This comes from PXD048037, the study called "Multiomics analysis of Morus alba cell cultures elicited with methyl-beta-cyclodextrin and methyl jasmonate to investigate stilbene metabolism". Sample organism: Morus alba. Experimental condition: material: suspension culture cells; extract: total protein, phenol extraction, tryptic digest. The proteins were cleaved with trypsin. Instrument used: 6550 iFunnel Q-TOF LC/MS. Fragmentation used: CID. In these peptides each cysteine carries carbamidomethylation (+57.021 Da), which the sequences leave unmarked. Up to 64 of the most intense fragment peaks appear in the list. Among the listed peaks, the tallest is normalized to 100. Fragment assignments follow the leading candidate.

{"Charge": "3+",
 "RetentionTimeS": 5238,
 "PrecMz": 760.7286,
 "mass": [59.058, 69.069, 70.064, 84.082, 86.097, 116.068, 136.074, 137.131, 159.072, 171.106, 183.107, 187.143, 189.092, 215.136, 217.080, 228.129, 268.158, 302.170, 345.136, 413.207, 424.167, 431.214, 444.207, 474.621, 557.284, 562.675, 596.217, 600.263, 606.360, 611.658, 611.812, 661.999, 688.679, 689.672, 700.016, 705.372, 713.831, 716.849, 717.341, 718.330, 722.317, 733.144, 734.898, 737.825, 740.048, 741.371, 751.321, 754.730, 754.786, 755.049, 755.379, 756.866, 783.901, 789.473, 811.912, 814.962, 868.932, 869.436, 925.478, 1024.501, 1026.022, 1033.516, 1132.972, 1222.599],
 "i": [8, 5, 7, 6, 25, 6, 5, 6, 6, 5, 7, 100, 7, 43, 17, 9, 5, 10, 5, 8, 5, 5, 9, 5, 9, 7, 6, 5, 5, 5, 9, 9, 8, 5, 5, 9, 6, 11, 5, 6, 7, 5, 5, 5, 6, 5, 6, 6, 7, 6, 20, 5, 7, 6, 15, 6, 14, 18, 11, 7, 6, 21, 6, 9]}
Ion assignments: y8+ (1024.501) | y10+ (1222.599) | y10++ (611.812) | y13++ (755.379) | y14++ (811.912) | y15++ (868.932) | y16++ (925.478) | y18++ (1033.516) | b2+ (215.136) | b3+ (302.170) | b4+ (431.214) | b4-H2O+ (413.207) | a2+ (187.143) | parent-H2O+++ (754.730) | parent-NH3+++ (755.049) | int SE (217.080) | int SELN (444.207) | P immonium (70.064) | K-NH3 immonium (84.082) | L/I immonium (86.097) | y15++ 13C (869.436)
Hits:
1. TLSELNITSVPTFHFFQNGK, fairly high
Modifications: none | Monoisotopic mass: 2279.1586 Da | Precursor error: +2.3 ppm | Bonds covered: 8 of 19 | Residues the ladder does not order: T1-L2, T8-V10, P11-T12, F13-K20